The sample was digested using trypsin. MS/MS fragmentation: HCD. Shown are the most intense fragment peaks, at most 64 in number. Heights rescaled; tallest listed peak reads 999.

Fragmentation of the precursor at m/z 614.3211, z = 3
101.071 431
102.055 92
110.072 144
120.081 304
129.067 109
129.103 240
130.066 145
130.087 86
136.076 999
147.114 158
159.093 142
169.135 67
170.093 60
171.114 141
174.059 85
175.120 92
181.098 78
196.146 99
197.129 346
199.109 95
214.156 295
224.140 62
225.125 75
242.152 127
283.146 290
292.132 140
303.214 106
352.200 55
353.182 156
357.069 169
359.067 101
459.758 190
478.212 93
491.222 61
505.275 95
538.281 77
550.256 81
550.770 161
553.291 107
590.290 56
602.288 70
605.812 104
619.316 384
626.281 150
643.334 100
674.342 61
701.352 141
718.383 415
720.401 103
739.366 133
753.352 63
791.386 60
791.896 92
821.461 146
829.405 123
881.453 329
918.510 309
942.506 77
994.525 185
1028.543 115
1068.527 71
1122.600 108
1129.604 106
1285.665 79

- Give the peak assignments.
  147.114 = y1 | 303.214 = y2 | 505.275 = y4 | 619.316 = y5 | 718.383 = y6 | 881.453 = y7 | 994.525 = y8 | 1122.600 = y9 | 1285.665 = y10 | 643.334 = y10^2+ | 242.152 = b2 | 129.103 = y1-H2O | 130.087 = y1-NH3 | 602.288 = y5-NH3 | 553.291 = y9-NH3^2+ | 791.386 = y12-H2O^2+ | 791.896 = y12-NH3^2+ | 224.140 = b2-H2O | 225.125 = b2-NH3 | 352.200 = b3-H2O | 353.182 = b3-NH3 | 538.281 = b4-H2O | 701.352 = b5-H2O | 829.405 = b6-H2O | 942.506 = b7-H2O | 101.071 = a1 | 214.156 = a2 | 292.132 = YQ internal | 478.212 = QWY internal | 136.076 = imm(Y) | 159.093 = imm(W)

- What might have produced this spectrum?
  QIQWYQLYVNSDRK (confident, 99%)

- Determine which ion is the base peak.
  The peak at m/z 136.076 belongs to imm(Y), i.e. the immonium ion of tyrosine.

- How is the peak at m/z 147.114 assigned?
  The ion y1 gives the peak at m/z 147.114; it corresponds to the last residue (K), charge 1+.

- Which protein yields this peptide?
  L-lactate dehydrogenase (cytochrome) (CYB2, P00175), residues 327 to 340.